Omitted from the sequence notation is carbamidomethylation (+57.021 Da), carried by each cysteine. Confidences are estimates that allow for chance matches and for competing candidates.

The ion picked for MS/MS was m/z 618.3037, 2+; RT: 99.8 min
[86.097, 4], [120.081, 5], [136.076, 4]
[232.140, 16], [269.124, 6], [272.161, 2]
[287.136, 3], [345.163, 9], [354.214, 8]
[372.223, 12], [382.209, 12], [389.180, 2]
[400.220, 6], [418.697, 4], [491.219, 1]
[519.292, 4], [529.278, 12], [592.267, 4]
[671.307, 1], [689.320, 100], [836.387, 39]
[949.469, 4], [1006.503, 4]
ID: AGTGLFPTGSDGR (confidence 99%)
Modifications: none
Molecular formula: C52H82N16O19
Monoisotopic mass: 1234.5942 Da
Error: -1.1 ppm
Share of listed intensity explained: 93%
Cleavages seen: 7 of 12
Source protein: Basic-amino-acid specific porin OprD (oprD, Q88NK1)
Species: Pseudomonas putida
Neutral mass: 1234.593 Da
Identified fragments: L/I immonium = 86.097, F immonium = 120.081, y2 = 232.140, b4-18 = 269.124, int(TGL) = 272.161, b4 = 287.136, y7^2+ = 345.163, a5 = 372.223, b5-18 = 382.209, b5 = 400.220, y8^2+ = 418.697, y5 = 491.219, b6-18 = 529.278, y6 = 592.267, y7-18 = 671.307, y7 = 689.320, y8 = 836.387, y9 = 949.469, y10 = 1006.503

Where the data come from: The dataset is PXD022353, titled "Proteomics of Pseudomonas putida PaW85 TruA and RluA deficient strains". This sample is of Pseudomonas putida KT2440 origin. Sample details: strain: PaW85 (KT2440 isogenic); material: whole cells; genotype: wild type; medium: M9 glucose + casamino acids; time: mid-log phase. Protease used: trypsin. Analysis was carried out on LTQ Orbitrap XL.